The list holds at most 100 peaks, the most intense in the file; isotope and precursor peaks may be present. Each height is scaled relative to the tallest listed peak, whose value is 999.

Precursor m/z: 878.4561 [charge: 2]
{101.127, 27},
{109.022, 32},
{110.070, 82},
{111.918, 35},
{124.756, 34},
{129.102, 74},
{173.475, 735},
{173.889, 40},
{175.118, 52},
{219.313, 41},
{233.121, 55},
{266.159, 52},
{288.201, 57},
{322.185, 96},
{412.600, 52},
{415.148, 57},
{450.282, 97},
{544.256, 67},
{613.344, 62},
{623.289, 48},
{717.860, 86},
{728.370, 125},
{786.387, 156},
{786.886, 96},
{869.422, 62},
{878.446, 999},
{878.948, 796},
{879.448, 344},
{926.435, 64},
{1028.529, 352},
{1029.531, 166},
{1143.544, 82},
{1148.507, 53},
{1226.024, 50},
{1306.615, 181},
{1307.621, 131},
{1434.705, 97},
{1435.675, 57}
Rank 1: LAHKYDPQKEEELR
Match confidence: confident, 99%
Formula: C77H122N22O25
Monoisotopic mass: 1754.8951 Da
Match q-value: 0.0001
Annotation: precursor++ 878.45; precursor++ isotope 878.95; y8 1028.53; precursor++ 2nd isotope 879.45; y10 1306.62; y8 isotope 1029.53; y12++ 786.39; y10 isotope 1307.62; b6 728.37; b4 450.28; y11 1434.71; y12++ isotope 786.89; b3 322.19; y11++ 717.86; imm H 110.07; y9 1143.54; b5 613.34; y2 288.20; y1 175.12; int HK 266.16

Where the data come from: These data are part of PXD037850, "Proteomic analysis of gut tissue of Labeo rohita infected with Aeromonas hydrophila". The sample material stems from Labeo rohita. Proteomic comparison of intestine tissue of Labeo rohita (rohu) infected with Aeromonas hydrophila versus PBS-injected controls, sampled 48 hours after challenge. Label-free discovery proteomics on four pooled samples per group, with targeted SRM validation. The sample: material: intestine tissue; treatment: vehicle (PBS injection); time: 48 hours post infection. The sample was digested using trypsin. The mass spectrometer used was Orbitrap Fusion, with HCD as the fragmentation method.